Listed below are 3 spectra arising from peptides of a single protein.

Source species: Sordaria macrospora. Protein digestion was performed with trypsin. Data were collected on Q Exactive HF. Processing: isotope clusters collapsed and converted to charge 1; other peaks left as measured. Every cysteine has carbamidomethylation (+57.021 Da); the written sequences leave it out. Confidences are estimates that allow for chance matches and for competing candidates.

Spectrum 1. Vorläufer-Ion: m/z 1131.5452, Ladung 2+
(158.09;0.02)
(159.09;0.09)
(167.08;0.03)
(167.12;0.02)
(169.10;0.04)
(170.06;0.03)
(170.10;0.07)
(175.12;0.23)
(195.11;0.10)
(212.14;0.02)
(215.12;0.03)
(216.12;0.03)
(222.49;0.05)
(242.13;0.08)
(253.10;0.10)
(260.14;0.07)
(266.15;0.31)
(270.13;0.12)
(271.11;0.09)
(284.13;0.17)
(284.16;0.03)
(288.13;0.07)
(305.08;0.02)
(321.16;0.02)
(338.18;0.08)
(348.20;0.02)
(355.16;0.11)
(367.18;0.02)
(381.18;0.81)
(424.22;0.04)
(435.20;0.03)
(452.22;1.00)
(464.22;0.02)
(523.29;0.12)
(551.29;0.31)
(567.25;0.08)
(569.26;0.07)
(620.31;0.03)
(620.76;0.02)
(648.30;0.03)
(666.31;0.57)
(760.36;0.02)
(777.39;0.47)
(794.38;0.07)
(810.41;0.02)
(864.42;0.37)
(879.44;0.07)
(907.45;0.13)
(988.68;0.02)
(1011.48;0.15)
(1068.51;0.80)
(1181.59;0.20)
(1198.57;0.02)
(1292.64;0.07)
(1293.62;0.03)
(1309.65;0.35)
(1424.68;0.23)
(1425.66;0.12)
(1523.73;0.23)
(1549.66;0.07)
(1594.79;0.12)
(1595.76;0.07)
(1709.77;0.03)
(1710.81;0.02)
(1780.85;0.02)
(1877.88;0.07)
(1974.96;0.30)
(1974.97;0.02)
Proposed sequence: WTPPADAVDQLGFSPLDNYR
ID confidence: 0.99
Next best: none close
Marked peaks:
y_3: 452.22
int PPAD: 381.18
y_9: 1068.51
y_6: 777.39
y_7: 864.42
y_11: 1309.65
int PPADAV: 551.29
int PPA: 266.15
y_18: 1974.96
y_1: 175.12
y_13: 1523.73
y_12: 1424.68
y_10: 1181.59
int PAD: 284.13
y_8: 1011.48
b_2-H2O: 270.13
y_14: 1594.79
int PADA: 355.16
int PP: 195.11
imm W: 159.09
y_2: 338.18
y_4: 567.25
y_11-NH3: 1292.64
y_17: 1877.88
b_2: 288.13
a_2: 260.14
int PA: 169.10
y_3-NH3: 435.20
int PP-CO: 167.12
y_2-NH3: 321.16
y_1-NH3: 158.09
y_16: 1780.85
y_6-NH3: 760.36
b_3-H2O: 367.18
b_4-H2O: 464.22

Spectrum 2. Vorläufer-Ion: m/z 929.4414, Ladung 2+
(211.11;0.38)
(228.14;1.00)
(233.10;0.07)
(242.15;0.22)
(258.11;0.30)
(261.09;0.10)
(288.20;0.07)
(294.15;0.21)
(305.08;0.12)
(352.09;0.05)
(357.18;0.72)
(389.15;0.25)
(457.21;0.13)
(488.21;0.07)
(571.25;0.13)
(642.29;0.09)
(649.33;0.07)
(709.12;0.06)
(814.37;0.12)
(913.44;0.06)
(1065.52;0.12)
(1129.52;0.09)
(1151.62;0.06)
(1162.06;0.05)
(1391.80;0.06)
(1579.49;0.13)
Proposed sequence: VQEMLQSEVTAANYM[Oxidation]K
ID confidence: 0.99
Next best: none close
Marked peaks:
b_2: 228.14
b_3: 357.18
b_2-NH3: 211.11
int QE: 258.11
int QEM: 389.15
int LQ: 242.15
y_2: 294.15
y_4: 571.25
y_3: 457.21
y_7: 814.37
y_10-CH4SO: 1065.52
int EM: 261.09
y_5: 642.29
y_10: 1129.52
y_6-CH4SO: 649.33
b_4: 488.21
int EM-CO: 233.10
y_8: 913.44

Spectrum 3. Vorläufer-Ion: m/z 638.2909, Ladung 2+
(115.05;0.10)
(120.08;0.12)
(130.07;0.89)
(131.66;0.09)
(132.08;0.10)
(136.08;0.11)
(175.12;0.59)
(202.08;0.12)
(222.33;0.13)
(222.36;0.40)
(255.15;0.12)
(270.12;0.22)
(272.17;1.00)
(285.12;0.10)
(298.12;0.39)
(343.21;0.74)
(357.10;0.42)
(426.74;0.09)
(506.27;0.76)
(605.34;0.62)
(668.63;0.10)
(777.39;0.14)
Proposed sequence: [Gln->pyro-Glu]-QWSNGDVYAPR
ID confidence: 0.99
Next best: none close
Marked peaks:
y_2: 272.17
y_4: 506.27
y_3: 343.21
y_5: 605.34
y_1: 175.12
b_2: 298.12
a_2: 270.12
y_7: 777.39
int SN: 202.08
y_2-NH3: 255.15
imm Y: 136.08

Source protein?
Small ribosomal subunit protein bS18m (SMACR_02695, A0A8S8ZZX0).

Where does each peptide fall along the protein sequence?
VQEMLQSEVTAANYMK (103-118), QWSNGDVYAPR (123-133), WTPPADAVDQLGFSPLDNYR (148-167).

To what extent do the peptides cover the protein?
Coverage 19% (47/252 residues).